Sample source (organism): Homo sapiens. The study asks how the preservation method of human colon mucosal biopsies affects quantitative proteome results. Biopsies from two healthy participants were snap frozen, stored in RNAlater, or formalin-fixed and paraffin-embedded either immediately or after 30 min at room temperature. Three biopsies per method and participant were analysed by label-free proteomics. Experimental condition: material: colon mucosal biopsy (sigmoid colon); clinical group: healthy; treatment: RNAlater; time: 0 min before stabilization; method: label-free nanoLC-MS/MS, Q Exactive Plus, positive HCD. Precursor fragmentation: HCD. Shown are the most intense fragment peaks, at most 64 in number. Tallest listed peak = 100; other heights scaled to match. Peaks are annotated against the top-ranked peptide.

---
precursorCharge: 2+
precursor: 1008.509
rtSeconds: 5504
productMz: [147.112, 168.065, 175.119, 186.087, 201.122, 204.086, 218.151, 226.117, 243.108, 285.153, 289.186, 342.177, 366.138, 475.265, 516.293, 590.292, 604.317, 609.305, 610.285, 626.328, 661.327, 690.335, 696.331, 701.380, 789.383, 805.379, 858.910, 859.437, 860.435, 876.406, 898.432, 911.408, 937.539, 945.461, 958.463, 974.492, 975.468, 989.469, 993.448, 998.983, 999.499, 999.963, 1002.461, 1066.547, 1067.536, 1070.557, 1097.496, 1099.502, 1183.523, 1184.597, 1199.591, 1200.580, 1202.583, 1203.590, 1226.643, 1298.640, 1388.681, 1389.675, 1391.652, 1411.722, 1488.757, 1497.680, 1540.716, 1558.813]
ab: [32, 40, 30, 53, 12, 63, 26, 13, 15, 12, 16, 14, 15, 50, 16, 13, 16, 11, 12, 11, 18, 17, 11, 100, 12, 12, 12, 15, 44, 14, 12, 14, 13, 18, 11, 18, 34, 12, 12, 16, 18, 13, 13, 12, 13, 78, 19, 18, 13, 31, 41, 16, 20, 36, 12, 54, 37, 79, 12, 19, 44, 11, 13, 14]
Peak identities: y1 at 147.11, y2 at 218.15, y3 at 289.19, y4 at 475.27, y5 at 590.29, y6 at 661.33, y7 at 789.38, y8 at 860.44, y10 at 1070.56, y11 at 1184.60, y12 at 1298.64, y13 at 1411.72, y14 at 1558.81, b5 at 604.32, b8 at 945.46, b11 at 1226.64, y2-NH3 at 201.12, precursor-NH3 2+ at 999.50, int INN at 342.18
Ranked matches:
1. VDKNFINNPLAQADWAAK selected as M+1 (90%)
Mods: none | Formula: C91H139N25O27 | Bonds covered: 13 of 17 | From protein: Myosin-9 (MYH9, P35579) | Measured neutral mass: 2015.003 Da (M+1 peak)